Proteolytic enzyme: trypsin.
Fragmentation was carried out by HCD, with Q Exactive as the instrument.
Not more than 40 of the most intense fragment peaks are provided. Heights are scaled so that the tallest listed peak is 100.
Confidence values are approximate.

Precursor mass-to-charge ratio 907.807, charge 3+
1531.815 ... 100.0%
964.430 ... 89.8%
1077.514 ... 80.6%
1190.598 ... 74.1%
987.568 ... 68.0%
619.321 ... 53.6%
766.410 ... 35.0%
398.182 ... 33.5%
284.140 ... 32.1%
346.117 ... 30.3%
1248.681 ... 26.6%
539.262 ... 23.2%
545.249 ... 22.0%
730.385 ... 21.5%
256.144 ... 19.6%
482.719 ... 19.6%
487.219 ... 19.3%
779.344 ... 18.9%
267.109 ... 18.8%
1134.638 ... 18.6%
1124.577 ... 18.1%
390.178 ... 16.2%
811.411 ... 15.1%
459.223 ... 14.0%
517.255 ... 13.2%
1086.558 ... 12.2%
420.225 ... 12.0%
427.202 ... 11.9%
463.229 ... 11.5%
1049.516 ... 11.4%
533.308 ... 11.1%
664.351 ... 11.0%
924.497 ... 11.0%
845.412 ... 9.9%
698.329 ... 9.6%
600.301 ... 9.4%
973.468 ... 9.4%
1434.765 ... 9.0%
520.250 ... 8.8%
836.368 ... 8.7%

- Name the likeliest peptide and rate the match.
  HEPVGVC(+57.02)GQIIPWNFPLLMLSWK, confident

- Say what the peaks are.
  420.23 y3+, 533.31 y4+, 664.35 y5+, 987.57 y8+, 1134.64 y9+, 1248.68 y10+, 1434.77 y11+, 1531.82 y12+, 766.41 y12++, 267.11 b2+, 463.23 b4+, 520.25 b5+, 619.32 b6+, 779.34 b7+, 390.18 b7++, 836.37 b8+, 964.43 b9+, 482.72 b9++, 1077.51 b10+, 539.26 b10++, 1190.60 b11+, 1049.52 a10+, 256.14 int(PW-CO), 284.14 int(PW), 346.12 int(C(+57.02)GQ), 398.18 int(PWN), 545.25 int(PWNF)